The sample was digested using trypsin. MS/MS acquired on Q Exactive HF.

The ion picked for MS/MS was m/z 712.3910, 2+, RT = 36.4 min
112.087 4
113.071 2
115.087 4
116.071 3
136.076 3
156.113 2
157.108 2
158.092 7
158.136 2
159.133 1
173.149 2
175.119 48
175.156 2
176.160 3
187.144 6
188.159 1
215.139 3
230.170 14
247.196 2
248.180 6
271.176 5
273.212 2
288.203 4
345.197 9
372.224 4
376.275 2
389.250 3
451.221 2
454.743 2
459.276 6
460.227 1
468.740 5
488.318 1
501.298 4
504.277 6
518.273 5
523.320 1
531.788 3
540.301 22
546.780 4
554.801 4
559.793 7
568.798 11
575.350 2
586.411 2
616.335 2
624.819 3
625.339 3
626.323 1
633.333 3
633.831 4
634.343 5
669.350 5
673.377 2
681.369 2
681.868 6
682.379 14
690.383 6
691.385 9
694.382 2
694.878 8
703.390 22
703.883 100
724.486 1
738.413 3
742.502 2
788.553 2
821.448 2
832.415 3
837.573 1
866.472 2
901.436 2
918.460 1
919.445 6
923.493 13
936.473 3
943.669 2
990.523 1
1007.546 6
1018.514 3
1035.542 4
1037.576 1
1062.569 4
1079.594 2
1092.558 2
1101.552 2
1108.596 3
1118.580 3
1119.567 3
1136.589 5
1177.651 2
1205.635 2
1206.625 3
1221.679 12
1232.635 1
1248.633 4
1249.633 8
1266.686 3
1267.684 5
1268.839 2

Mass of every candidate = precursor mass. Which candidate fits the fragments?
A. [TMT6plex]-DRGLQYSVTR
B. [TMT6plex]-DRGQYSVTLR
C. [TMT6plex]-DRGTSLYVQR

Answer B: [TMT6plex]-DRGQYSVTLR.

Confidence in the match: 99%
Peak identities: 112.087 = R-NH3 immonium, 136.076 = Y immonium, 157.108 = y1-H2O, 158.092 = y1-NH3, 175.119 = y1, 187.144 = int(TL-CO), 215.139 = int(TL), 230.170 = cleaved tag, 271.176 = y2-NH3, 288.203 = y2, 345.197 = b1, 372.224 = y3-NH3, 389.250 = y3, 451.221 = int(YSVT), 460.227 = b6-NH3^2, 468.740 = b6^2, 488.318 = y4, 501.298 = b2, 518.273 = b7^2, 531.788 = y9-NH3^2, 540.301 = y9^2, 559.793 = b8-H2O^2, 568.798 = b8^2, 575.350 = y5, 616.335 = b9-H2O^2, 625.339 = b9^2, 669.350 = b4-NH3, 703.390 = parent-H2O^2, 703.883 = parent-NH3^2, 738.413 = y6, 832.415 = b5-NH3, 866.472 = y7, 918.460 = b6-H2O, 919.445 = b6-NH3, 923.493 = y8, 936.473 = b6, 1007.546 = a7, 1018.514 = b7-NH3, 1035.542 = b7, 1062.569 = y9-NH3, 1079.594 = y9, 1108.596 = a8, 1118.580 = b8-H2O, 1119.567 = b8-NH3, 1136.589 = b8, 1232.635 = b9-NH3